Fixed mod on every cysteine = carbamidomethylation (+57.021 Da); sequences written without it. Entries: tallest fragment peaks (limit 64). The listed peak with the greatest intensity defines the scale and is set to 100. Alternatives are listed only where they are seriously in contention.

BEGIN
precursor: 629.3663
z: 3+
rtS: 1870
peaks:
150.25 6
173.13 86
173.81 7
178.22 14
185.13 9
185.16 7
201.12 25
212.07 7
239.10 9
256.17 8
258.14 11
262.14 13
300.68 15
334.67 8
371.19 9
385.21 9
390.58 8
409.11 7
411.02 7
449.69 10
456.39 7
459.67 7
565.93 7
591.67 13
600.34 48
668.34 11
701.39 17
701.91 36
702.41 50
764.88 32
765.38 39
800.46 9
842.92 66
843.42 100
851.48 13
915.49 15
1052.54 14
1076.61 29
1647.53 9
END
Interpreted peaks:
m/z 702.41: y13^2 13C
m/z 701.91: y13^2
m/z 1076.61: y10
m/z 591.67: y17^3
m/z 851.48: y16^2
m/z 668.34: y6
m/z 385.21: b4
m/z 185.13: b2
m/z 334.67: y6^2
m/z 256.17: b3
Proposed peptides:
1. IAAEVPTKPVIVHIEGGR 0.90
Modified residues: none | Molecular formula: C85H144N24O24 | Calculated mass: 1885.0785 Da | Precursor error: -0.8 ppm | Protein match: Fatty acid synthase (MSMEI_4637, I7GCU8) | Organism: Mycolicibacterium smegmatis | Residues whose order the peaks leave open: P6-K8, P9-V12, H13-R18

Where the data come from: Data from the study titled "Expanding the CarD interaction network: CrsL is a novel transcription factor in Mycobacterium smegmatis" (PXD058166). Sample origin: Mycolicibacterium smegmatis. Recorded for this sample: material: cells; genotype: CarD-FLAG; treatment: anhydrotetracycline induction; dose: 1 ng/mL anhydrotetracycline; time: stationary phase (24 h); medium: Middlebrook 7H9 with 0.2% glycerol and 0.05% Tween 80; extract: anti-FLAG immunoprecipitation eluate. Peptides were produced with trypsin as the protease. Acquired on Orbitrap Fusion Lumos with HCD.